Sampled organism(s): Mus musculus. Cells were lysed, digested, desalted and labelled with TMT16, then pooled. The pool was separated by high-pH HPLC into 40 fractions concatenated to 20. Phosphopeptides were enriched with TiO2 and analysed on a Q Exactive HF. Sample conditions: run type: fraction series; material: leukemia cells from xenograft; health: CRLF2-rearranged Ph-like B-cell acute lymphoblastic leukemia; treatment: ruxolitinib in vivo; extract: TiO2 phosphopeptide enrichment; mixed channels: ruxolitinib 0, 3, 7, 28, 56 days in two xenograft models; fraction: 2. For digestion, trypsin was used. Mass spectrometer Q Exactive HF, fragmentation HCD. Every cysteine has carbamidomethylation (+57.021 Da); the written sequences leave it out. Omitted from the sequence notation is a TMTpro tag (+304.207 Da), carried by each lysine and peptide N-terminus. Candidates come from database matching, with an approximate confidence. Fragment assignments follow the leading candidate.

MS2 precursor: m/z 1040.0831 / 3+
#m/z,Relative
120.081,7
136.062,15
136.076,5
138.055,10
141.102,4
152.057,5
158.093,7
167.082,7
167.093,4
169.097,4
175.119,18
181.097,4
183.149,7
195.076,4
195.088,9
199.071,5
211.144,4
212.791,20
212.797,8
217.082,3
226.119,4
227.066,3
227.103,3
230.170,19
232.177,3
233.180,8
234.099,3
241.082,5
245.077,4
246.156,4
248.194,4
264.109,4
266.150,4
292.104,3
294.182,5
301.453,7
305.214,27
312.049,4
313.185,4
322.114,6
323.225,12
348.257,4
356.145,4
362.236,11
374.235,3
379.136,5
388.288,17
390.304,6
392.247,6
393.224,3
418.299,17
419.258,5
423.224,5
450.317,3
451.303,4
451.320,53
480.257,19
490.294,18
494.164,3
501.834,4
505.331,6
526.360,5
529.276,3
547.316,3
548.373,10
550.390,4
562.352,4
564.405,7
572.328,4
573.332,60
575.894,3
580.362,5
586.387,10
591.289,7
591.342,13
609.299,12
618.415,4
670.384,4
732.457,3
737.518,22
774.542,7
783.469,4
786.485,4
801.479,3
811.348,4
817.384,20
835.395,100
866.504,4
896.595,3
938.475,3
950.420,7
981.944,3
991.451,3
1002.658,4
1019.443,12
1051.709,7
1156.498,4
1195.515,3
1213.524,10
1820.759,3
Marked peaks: y7 (835.395), b3-H2O (573.332), whole tag (305.214), y7-H2O (817.384), y4 (480.257), y1 (175.119), b2 (490.294), b3 (591.342), y5 (609.299), y9-H3PO4 (1019.443), b1 (362.236), y11-H3PO4 (1213.524), immonium F (120.081), y5-H2O (591.289), y1-NH3 (158.093), y8 (950.420), y2 (246.156), b4-H2O (670.384), b5-H2O (783.469), y10-H3PO4 (1156.498), internal PEE (356.145), b5 (801.479), y3 (393.224)
Likeliest peptide: GQTPLT(ph)EGS(ph)EDLDGHS(ph)DPEESFAR [likely, 70%]; alternatively GQT(ph)PLT(ph)EGSEDLDGHS(ph)DPEESFAR [unlikely, 15%]; alternatively GQT(ph)PLTEGS(ph)EDLDGHS(ph)DPEESFAR [unlikely, 15%]
From protein: Reticulophagy regulator 3 (Retreg3, Q9CQV4)